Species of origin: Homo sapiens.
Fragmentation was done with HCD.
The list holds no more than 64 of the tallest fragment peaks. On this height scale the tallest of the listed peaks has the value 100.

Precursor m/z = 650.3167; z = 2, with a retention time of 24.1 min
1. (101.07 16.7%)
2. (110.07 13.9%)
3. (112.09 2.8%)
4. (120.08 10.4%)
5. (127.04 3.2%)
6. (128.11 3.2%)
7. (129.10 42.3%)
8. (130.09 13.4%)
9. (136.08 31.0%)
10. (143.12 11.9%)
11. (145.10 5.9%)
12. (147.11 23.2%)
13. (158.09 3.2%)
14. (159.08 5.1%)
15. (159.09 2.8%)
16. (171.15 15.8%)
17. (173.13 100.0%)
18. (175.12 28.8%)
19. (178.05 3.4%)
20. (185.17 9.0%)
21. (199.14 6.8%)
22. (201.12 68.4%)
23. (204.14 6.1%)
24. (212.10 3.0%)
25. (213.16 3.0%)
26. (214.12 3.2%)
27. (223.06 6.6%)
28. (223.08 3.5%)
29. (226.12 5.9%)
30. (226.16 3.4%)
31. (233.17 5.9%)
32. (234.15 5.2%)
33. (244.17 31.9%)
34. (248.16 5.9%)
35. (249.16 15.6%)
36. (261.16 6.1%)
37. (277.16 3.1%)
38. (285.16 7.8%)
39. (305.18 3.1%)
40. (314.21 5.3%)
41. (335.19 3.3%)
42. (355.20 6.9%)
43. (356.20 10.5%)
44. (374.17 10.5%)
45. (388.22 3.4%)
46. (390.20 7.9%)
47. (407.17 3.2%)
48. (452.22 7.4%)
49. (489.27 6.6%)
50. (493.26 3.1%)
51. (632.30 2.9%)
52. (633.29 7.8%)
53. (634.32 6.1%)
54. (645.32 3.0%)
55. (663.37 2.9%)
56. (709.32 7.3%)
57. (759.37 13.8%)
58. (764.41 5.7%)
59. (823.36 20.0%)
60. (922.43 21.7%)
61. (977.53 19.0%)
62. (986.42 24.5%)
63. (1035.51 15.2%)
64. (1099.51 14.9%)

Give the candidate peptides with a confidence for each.
TVIYNEQM(ox)ASK (confidence 99%)

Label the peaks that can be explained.
147.11 [y1], 234.15 [y2], 305.18 [y3], 452.22 [y4], 709.32 [y6], 823.36 [y7], 986.42 [y8], 1099.51 [y9], 201.12 [b2], 314.21 [b3], 129.10 [y1-H2O], 130.09 [y1-NH3], 388.22 [y4-CH4SO], 645.32 [y6-CH4SO], 759.37 [y7-CH4SO], 922.43 [y8-CH4SO], 1035.51 [y9-CH4SO], 173.13 [a2], 159.08 [int(AS)], 185.17 [int(VI-CO)], 213.16 [int(VI)], 249.16 [int(IY-CO)], 277.16 [int(IY)], 101.07 [imm(Q)], 136.08 [imm(Y)]

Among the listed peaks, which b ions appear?
b2 and b3.

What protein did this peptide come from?
Thiol S-methyltransferase TMT1A (TMT1A, Q9H8H3), residues 44 to 54.

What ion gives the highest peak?
m/z 173.13 is identified as a2, representing the first 2 residues (TV), charge 1+, minus CO.